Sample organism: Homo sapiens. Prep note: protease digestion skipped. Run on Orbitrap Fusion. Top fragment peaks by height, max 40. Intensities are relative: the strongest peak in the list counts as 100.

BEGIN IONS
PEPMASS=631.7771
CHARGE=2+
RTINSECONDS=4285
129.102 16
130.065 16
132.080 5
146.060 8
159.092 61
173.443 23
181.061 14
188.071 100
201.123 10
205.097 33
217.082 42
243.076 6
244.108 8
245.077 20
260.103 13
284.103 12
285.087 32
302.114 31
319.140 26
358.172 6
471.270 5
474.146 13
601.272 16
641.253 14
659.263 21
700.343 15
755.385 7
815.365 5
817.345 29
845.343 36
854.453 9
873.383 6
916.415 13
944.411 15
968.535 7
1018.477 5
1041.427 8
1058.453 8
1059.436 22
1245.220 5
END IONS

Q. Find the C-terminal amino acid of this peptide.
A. Tryptophan, W.

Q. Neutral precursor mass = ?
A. Taking the proton mass 1.00728 off the m/z and then multiplying by 2 gives 1261.540 Da.

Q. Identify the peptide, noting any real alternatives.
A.
- DENDKGWVNW | 99%

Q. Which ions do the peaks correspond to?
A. 159.092 is immonium W; 217.082 is a2; 845.343 is b7; 205.097 is y1; 302.114 is y2-NH3; 817.345 is a7; 319.140 is y2; 659.263 is b6; 245.077 is b2; 944.411 is b8; 641.253 is b6-H2O; 916.415 is a8; 474.146 is b4; 1041.427 is b9-NH3; 244.108 is internal-GW; 1058.453 is b9; 358.172 is internal-NDK; 471.270 is internal-KGWV; 1018.477 is y8

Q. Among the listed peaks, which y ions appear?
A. y1, y2 and y8.